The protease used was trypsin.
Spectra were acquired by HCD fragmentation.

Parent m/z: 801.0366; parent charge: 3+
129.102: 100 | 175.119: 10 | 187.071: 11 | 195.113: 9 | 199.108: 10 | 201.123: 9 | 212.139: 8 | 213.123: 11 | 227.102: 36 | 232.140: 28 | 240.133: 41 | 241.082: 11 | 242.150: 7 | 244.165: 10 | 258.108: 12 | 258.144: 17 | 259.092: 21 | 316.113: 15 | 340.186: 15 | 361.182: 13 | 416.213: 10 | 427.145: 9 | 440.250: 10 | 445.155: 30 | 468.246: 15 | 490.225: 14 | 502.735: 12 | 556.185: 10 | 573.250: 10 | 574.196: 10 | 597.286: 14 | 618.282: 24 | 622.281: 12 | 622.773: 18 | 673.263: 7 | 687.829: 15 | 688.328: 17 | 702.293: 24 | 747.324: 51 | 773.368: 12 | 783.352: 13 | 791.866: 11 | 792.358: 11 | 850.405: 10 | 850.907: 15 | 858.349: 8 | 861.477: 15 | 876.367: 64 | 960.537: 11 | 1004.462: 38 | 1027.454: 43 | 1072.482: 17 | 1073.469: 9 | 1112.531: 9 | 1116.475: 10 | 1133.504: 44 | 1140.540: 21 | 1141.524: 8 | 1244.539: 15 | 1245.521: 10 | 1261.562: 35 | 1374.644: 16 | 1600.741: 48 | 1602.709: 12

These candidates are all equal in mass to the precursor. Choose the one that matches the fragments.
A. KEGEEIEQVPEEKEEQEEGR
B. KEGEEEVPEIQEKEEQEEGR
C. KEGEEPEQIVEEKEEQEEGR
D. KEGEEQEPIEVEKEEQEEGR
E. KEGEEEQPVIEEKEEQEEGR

The answer is KEGEEEVPEIQEKEEQEEGR, option B. Matches among the b and y ions: 13 for A, 21 for B, 13 for C, 14 for D and 16 for E.

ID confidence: very high
Annotation: 175.12 [y1], 187.07 [EG internal], 199.11 [PE-CO internal], 227.10 [PE internal], 232.14 [y2], 240.13 [b2-H2O], 241.08 [EE-H2O internal], 242.15 [IQ internal], 258.11 [QE internal], 258.14 [b2], 259.09 [EE internal], 316.11 [EGE internal], 340.19 [PEI internal], 361.18 [y3], 445.16 [EGEE internal], 468.25 [PEIQ internal], 490.23 [y4], 502.74 [y8^2+], 573.25 [b5], 597.29 [PEIQE internal], 618.28 [y5], 622.28 [y10-H2O^2+], 622.77 [y10-NH3^2+], 687.83 [y11^2+], 688.33 [y11^2+ isotope], 702.29 [b6], 747.32 [y6], 783.35 [b7-H2O], 791.87 [y13-H2O^2+], 792.36 [y13-NH3^2+], 850.41 [y14^2+], 850.91 [y14^2+ isotope], 858.35 [y7-H2O], 876.37 [y7], 1004.46 [y8], 1027.45 [b9], 1072.48 [y18^2+], 1116.48 [y9-NH3], 1133.50 [y9], 1140.54 [b10], 1244.54 [y10-NH3], 1261.56 [y10], 1374.64 [y11], 1600.74 [y13]